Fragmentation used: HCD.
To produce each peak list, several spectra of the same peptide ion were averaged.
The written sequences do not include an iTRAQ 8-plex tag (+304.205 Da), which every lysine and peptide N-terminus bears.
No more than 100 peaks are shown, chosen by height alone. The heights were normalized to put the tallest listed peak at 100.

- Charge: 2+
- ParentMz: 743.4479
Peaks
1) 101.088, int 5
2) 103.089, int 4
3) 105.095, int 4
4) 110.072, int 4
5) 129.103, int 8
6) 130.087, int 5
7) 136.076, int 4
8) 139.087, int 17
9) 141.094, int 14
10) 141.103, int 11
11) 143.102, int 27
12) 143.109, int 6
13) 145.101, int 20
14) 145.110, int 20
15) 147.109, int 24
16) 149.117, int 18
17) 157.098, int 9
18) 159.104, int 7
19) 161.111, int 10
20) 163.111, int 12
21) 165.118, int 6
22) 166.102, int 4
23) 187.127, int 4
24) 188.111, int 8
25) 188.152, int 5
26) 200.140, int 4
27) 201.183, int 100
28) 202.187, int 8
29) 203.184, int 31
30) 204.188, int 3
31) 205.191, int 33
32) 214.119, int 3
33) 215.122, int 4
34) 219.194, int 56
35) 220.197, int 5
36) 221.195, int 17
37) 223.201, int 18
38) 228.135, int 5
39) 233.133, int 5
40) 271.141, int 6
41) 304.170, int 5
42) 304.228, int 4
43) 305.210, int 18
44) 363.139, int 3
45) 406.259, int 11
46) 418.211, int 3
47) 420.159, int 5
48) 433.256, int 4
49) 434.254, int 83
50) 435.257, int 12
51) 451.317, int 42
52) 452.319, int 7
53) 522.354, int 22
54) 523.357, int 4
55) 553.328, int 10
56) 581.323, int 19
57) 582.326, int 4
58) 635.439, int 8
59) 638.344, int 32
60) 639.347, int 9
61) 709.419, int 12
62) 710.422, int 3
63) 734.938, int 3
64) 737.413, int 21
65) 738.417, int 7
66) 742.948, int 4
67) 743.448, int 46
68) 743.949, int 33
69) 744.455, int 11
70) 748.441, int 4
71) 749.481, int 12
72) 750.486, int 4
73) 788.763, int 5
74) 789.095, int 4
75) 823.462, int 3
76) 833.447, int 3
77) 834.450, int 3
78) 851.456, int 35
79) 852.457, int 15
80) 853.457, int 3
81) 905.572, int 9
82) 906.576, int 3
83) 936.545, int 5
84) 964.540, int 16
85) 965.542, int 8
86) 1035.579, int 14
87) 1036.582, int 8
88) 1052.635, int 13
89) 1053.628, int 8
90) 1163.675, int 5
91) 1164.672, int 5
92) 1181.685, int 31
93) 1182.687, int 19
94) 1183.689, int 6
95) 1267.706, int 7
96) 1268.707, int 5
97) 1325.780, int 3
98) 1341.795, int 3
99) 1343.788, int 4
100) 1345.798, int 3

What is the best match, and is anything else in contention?
1. EFGVNLAK (confidence 99%)

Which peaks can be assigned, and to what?
271.141 is int GVN, 304.170 is int FGV, 305.210 is whole tag, 406.259 is a1, 418.211 is int FGVN, 434.254 is b1, 435.257 is b1 M+1, 451.317 is y1, 452.319 is y1 M+1, 522.354 is y2, 523.357 is y2 M+1, 553.328 is a2, 581.323 is b2, 582.326 is b2 M+1, 635.439 is y3, 638.344 is b3, 639.347 is b3 M+1, 709.419 is a4, 710.422 is a4 M+1, 734.938 is precursor-NH3²⁺, 737.413 is b4, 738.417 is b4 M+1, 743.448 is precursor²⁺, 743.949 is precursor²⁺ M+1, 744.455 is precursor²⁺ M+2, 749.481 is y4, 750.486 is y4 M+1, 823.462 is a5, 833.447 is b5-H2O, 851.456 is b5, 852.457 is b5 M+1, 853.457 is b5 M+2, 905.572 is y6, 906.576 is y6 M+1, 936.545 is a6, 964.540 is b6, 965.542 is b6 M+1, 1035.579 is b7, 1036.582 is b7 M+1, 1052.635 is y7, 1053.628 is y7 M+1